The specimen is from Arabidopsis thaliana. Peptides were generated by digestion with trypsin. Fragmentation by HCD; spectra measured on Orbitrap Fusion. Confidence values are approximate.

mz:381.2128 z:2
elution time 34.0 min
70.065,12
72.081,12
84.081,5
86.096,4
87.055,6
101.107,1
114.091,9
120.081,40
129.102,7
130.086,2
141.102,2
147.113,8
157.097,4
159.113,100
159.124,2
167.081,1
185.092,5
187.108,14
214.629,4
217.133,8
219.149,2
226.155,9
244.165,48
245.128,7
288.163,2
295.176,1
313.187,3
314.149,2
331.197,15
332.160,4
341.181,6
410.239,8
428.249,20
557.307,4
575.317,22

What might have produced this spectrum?
SVFPSPK, confident

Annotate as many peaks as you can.
P immonium at 70.065, V immonium at 72.081, K-NH3 immonium at 84.081, K immonium at 101.107, F immonium at 120.081, y1-H2O at 129.102, y1-NH3 at 130.086, y1 at 147.113, internal PS-CO at 157.097, a2 at 159.113, internal PS-H2O at 167.081, internal PS at 185.092, b2 at 187.108, y4++ at 214.629, internal FP-CO at 217.133, y2-H2O at 226.155, y2 at 244.165, internal FP at 245.128, y5++ at 288.163, y3-H2O at 313.187, internal FPS-H2O at 314.149, y3 at 331.197, internal FPS at 332.160, y4-H2O at 410.239, y4 at 428.249, y5-H2O at 557.307, y5 at 575.317

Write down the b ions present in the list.
b2.